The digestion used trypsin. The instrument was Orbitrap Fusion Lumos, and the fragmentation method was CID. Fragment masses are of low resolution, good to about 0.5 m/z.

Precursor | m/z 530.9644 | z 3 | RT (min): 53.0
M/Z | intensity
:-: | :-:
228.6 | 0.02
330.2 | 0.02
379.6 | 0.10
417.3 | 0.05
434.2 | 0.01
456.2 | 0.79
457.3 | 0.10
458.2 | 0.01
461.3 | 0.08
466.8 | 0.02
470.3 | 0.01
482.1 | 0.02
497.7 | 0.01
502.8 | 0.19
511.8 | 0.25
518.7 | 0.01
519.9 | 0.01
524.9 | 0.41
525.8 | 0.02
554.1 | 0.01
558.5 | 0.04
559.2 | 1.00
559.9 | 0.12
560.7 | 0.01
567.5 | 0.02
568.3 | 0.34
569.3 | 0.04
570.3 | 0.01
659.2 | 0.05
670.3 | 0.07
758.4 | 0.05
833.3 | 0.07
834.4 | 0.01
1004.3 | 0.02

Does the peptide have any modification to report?
Yes. On the peptide: a TMTpro tag on the N-terminus.

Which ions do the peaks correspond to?
mz,ion
456.2,y4
228.6,y4(2+)
569.3,y5 +L
670.3,y6 +T
833.3,y7 +Y
417.3,y7(2+)
434.2,b1 +[+304.2071]-E
659.2,b3 +PQ
758.4,b4 +V
379.6,b4(2+)
461.3,b5(2+) +Y
511.8,b6(2+) +T
568.3,b7(2+) +L
502.8,b6-H2O(2+)
559.2,b7-H2O(2+)
524.9,prec-H2O(3+)
457.3,y4 isotope
570.3,y5 isotope
834.4,y7 isotope

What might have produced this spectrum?
- [+304.2071]-EPQVYTLPPSR 0.99